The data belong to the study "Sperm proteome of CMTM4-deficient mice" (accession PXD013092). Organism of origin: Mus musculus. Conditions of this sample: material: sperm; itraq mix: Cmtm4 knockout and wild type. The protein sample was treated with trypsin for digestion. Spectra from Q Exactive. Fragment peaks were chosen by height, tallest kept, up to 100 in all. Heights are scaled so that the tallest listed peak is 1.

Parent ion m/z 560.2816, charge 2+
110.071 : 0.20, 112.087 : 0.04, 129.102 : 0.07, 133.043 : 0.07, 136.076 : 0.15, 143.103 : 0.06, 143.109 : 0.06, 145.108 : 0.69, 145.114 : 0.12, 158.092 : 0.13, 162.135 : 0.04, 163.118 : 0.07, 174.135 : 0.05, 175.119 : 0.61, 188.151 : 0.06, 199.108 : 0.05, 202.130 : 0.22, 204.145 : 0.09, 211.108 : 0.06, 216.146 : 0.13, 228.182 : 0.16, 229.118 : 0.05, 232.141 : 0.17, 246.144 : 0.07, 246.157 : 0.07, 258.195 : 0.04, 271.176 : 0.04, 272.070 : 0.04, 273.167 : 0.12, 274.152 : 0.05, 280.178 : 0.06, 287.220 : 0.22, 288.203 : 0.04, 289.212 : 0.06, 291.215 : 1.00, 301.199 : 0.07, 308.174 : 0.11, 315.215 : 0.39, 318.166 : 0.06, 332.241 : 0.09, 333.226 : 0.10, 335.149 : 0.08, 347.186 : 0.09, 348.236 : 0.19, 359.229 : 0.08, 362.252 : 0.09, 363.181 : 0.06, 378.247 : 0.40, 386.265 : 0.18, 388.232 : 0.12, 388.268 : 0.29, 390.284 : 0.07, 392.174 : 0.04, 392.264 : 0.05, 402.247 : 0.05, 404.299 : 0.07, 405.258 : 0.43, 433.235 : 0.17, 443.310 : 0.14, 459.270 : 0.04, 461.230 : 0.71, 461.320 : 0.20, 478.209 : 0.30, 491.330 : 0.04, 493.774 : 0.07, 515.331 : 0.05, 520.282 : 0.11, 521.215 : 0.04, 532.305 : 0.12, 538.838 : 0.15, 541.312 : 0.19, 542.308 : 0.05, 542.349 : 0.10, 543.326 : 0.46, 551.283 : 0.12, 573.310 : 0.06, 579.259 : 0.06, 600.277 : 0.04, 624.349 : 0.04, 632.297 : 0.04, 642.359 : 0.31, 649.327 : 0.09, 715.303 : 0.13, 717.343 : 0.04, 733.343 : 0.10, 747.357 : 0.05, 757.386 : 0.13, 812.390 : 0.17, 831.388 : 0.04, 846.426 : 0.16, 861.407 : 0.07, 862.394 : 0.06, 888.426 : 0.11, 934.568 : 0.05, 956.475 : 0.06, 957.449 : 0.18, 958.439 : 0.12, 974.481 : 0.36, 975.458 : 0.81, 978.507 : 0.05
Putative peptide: [iTRAQ4plex]-SMDTYSK[iTRAQ4plex] (0.99)
Mods: an iTRAQ 4-plex tag on the N-terminus and an iTRAQ 4-plex tag on K7 | Molecular formula: C42[13C]6H78N10[15N]2O16S | Monoisotopic mass: 1118.5521 Da | Cleavages seen: 6 of 6 | Order taken from the database: none
Ion assignments: 136.076: imm. Y | 145.108: cleaved tag | 204.145: a1 | 232.141: b1 | 291.215: y1 | 363.181: b2 | 378.247: y2 | 478.209: b3 | 541.312: y3 | 551.283: parent-H2O++ | 579.259: b4 | 624.349: y4-H2O | 642.359: y4 | 757.386: y5 | 888.426: y6